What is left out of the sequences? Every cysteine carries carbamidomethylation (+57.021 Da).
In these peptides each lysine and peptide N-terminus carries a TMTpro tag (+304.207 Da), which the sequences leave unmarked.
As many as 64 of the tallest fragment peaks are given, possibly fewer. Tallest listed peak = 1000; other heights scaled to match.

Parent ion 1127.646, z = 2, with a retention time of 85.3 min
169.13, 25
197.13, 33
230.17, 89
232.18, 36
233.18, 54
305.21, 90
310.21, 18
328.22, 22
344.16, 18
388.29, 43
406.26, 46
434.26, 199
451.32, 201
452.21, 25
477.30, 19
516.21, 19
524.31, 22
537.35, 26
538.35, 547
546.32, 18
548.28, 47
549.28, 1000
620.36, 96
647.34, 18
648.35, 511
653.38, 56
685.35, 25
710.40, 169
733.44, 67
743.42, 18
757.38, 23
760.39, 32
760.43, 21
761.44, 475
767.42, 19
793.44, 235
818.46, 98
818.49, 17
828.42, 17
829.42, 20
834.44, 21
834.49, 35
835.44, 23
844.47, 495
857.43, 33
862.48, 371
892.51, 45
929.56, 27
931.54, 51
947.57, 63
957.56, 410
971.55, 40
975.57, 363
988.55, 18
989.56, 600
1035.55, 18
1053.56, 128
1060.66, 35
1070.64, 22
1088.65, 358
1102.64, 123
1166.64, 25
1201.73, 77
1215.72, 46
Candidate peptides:
* EDVLTLLLPVM(+15.99)GDSK: 99%
Mods: oxidation on M11 | Monoisotopic mass: 2253.2787 Da | Matched intensity: 89% | Bond coverage: 13 of 14 | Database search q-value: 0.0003 | Organism: Rattus norvegicus | Measured neutral mass: 2253.277 Da | Order taken from the database: P9-V10
Labelled peaks:
169.13, 25 "int PV-CO"
197.13, 33 "int PV"
230.17, 89 "?"
232.18, 36 "?"
233.18, 54 "?"
305.21, 90 "intact tag"
310.21, 18 "int LPV"
328.22, 22 "int LTL"
344.16, 18 "int PVM(+15.99)"
388.29, 43 "?"
406.26, 46 "a1"
434.26, 199 "b1"
451.32, 201 "y1"
452.21, 25 "?"
477.30, 19 "?"
516.21, 19 "int PVM(+15.99)GD"
524.31, 22 "?"
537.35, 26 "?"
538.35, 547 "y2"
546.32, 18 "?"
548.28, 47 "?"
549.28, 1000 "b2"
620.36, 96 "a3"
647.34, 18 "?"
648.35, 511 "b3"
653.38, 56 "y3"
685.35, 25 "?"
710.40, 169 "y4"
733.44, 67 "a4"
743.42, 18 "b4-H2O"
757.38, 23 "?"
760.39, 32 "?"
760.43, 21 "?"
761.44, 475 "b4"
767.42, 19 "?"
793.44, 235 "y5-CH4SO"
818.46, 98 "?"
818.49, 17 "?"
828.42, 17 "?"
829.42, 20 "?"
834.44, 21 "?"
834.49, 35 "a5"
835.44, 23 "?"
844.47, 495 "b5-H2O"
857.43, 33 "y5"
862.48, 371 "b5"
892.51, 45 "y6-CH4SO"
929.56, 27 "?"
931.54, 51 "?"
947.57, 63 "a6"
957.56, 410 "b6-H2O"
971.55, 40 "?"
975.57, 363 "b6"
988.55, 18 "?"
989.56, 600 "y7-CH4SO"
1035.55, 18 "y7-H2O"
1053.56, 128 "y7"
1060.66, 35 "a7"
1070.64, 22 "b7-H2O"
1088.65, 358 "b7"
1102.64, 123 "y8-CH4SO"
1166.64, 25 "y8"
1201.73, 77 "b8"
1215.72, 46 "y9-CH4SO"

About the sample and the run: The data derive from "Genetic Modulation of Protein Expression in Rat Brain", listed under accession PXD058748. Species: Rattus norvegicus. Recorded for this sample: material: whole brain. Proteins were digested with trypsin. Setup: Orbitrap Fusion, HCD.